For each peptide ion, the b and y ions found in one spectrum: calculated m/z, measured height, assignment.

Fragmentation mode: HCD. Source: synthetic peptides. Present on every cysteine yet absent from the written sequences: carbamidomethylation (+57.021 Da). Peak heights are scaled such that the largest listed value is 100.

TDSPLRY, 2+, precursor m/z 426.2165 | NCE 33
[750.378,21] [y6];[635.351,100] [y5];[548.319,63] [y4];
[451.266,22] [y3];[338.182,8] [y2];[318.179,2] [y5++];
[304.114,3] [b3];[274.663,21] [y4++];[217.082,43] [b2];
[182.081,20] [y1]

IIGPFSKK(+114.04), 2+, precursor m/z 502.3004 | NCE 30
[890.509,10] [y7];[777.425,100] [y6];[720.404,18] [y5];
[623.351,11] [y4];[476.283,15] [y3];[445.758,4] [y7++];
[389.251,3] [y2];[389.216,9] [y6++];[360.706,27] [y5++];
[284.197,5] [b3];[261.156,6] [y1];[227.175,18] [b2]

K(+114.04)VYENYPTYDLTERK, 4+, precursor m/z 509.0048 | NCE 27
[1122.579,2] [y9];[1025.526,6] [y8];[924.479,10] [y7];
[911.426,3] [b6];[764.868,1] [y12++];[761.415,8] [y6];
[748.362,31] [b5];[700.346,3] [y11++];[646.388,5] [y5];
[643.325,7] [y10++];[634.320,8] [b4];[561.793,100] [y9++];
[533.304,6] [y4];[513.267,14] [y8++];[505.277,7] [b3];
[462.743,5] [y7++];[432.257,2] [y3];[374.865,13] [y9+++];
[374.685,2] [b5++];[342.214,6] [b2];[323.698,1] [y5++];
[303.214,2] [y2];[147.113,2] [y1]

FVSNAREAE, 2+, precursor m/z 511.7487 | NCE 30
[875.422,9] [y8];[776.353,100] [y7];[689.321,8] [y6];
[575.278,5] [y5];[504.241,3] [y4];[334.176,2] [b3];
[247.144,17] [b2];[219.098,2] [y2];[148.060,6] [y1]

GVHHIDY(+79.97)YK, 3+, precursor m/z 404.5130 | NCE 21
[918.376,2] [y6];[902.356,1] [b7];[781.317,6] [y5];
[668.233,12] [y4];[577.755,1] [y8++];[553.206,6] [y3];
[533.213,1] [b8++];[528.221,100] [y7++];[459.691,13] [y6++];
[451.681,5] [b7++];[431.215,9] [b4];[391.162,6] [y5++];
[330.167,5] [b6++];[310.176,1] [y2];[294.156,2] [b3];
[272.653,2] [b5++];[216.111,2] [b4++];[157.097,5] [b2];
[147.113,1] [y1]